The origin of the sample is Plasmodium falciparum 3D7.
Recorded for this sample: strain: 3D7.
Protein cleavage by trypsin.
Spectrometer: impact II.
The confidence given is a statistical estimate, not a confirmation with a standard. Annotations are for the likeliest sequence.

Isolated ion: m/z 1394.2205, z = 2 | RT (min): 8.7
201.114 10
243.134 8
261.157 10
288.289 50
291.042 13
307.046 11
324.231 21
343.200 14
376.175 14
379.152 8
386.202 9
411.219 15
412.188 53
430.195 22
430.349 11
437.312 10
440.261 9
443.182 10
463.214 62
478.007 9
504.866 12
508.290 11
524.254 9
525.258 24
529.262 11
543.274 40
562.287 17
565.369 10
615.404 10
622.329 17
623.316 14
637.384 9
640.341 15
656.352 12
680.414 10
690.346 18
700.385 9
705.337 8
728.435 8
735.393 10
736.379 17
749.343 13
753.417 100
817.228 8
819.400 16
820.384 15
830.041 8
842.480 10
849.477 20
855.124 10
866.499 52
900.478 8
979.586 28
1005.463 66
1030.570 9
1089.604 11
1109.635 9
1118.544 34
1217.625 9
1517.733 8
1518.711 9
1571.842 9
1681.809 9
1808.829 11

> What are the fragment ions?
261.157 y2+
324.231 int PLL
376.175 y3+
411.219 b4-H2O+
430.195 int DLSN
437.312 int PLLL
463.214 y4+
525.258 b5-H2O+
543.274 b5+
562.287 y5+
565.369 int PLLLQ
622.329 b6-H2O+
640.341 b6+
690.346 y6+
728.435 int PLLLQY
735.393 b7-H2O+
736.379 b7-NH3+
753.417 b7+
819.400 y7+
849.477 b8-NH3+
866.499 b8+
979.586 b9+
1005.463 y8+
1118.544 y9+
1217.625 y10+
1517.733 y12+
1808.829 y14+

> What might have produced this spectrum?
IDLSNPLLLQYNWVIWEQVSDNK
Confidence in the match: confident

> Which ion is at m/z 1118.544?
m/z 1118.544 is y9+: the last 9 residues (IWEQVSDNK), charge 1+.